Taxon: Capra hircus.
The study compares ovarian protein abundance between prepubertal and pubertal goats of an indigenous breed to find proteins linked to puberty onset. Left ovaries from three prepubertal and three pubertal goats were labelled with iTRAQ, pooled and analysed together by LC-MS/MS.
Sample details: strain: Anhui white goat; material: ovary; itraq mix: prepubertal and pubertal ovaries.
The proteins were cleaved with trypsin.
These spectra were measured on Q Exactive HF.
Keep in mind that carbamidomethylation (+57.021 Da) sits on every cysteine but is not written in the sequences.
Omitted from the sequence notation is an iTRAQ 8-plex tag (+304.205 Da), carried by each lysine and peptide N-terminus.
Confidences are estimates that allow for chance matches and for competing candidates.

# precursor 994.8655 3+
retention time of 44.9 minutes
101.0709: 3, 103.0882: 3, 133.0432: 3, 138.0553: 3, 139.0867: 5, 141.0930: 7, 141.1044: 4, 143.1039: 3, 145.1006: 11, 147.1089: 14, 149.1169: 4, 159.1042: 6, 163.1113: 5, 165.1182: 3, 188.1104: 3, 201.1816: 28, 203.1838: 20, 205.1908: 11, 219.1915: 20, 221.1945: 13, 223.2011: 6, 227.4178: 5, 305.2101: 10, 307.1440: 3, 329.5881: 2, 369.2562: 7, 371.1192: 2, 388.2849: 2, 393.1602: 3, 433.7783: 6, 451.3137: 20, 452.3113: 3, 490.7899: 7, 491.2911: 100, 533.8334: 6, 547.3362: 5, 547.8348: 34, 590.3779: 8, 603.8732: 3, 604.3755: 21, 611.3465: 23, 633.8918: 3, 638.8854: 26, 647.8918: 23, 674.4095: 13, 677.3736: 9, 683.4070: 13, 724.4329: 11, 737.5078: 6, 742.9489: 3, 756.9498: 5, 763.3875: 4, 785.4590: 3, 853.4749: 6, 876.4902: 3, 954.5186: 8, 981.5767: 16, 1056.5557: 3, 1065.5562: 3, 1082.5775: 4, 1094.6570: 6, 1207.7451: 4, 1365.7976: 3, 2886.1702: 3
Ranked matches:
#1 KEDLISAFGTDDQTEICK [very strong, 99%]
Modifications: only the fixed ones
Theoretical neutral mass: 2981.5784 Da
Share of listed intensity explained: 61%
Bond coverage: 15 of 17
Source protein: Ribosome maturation protein SBDS (SBDS, A0A8C2RQE0)
Taxon: Capra hircus
Residues the ladder does not order: T10-D12
Labelled peaks:
101.0709: 3 immonium Q, 103.0882: 3 unknown, 133.0432: 3 immonium C(cam), 138.0553: 3 unknown, 139.0867: 5 unknown, 141.0930: 7 unknown, 141.1044: 4 unknown, 143.1039: 3 unknown, 145.1006: 11 unknown, 147.1089: 14 unknown, 149.1169: 4 unknown, 159.1042: 6 unknown, 163.1113: 5 unknown, 165.1182: 3 unknown, 188.1104: 3 unknown, 201.1816: 28 unknown, 203.1838: 20 unknown, 205.1908: 11 unknown, 219.1915: 20 unknown, 221.1945: 13 unknown, 223.2011: 6 unknown, 227.4178: 5 unknown, 305.2101: 10 whole tag, 307.1440: 3 unknown, 329.5881: 2 unknown, 369.2562: 7 b1^2, 371.1192: 2 unknown, 388.2849: 2 unknown, 393.1602: 3 unknown, 433.7783: 6 b2^2, 451.3137: 20 y1, 452.3113: 3 unknown, 490.7899: 7 unknown, 491.2911: 100 b3^2, 533.8334: 6 unknown, 547.3362: 5 unknown, 547.8348: 34 b4^2, 590.3779: 8 unknown, 603.8732: 3 unknown, 604.3755: 21 b5^2, 611.3465: 23 y2, 633.8918: 3 unknown, 638.8854: 26 b6-H2O^2, 647.8918: 23 b6^2, 674.4095: 13 b7-H2O^2, 677.3736: 9 unknown, 683.4070: 13 b7^2, 724.4329: 11 y3, 737.5078: 6 b1, 742.9489: 3 unknown, 756.9498: 5 b8^2, 763.3875: 4 unknown, 785.4590: 3 b9^2, 853.4749: 6 y4, 876.4902: 3 unknown, 954.5186: 8 y5, 981.5767: 16 b3, 1056.5557: 3 b14-H2O^2, 1065.5562: 3 b14^2, 1082.5775: 4 y6, 1094.6570: 6 b4, 1207.7451: 4 b5, 1365.7976: 3 b7, 2886.1702: 3 unknown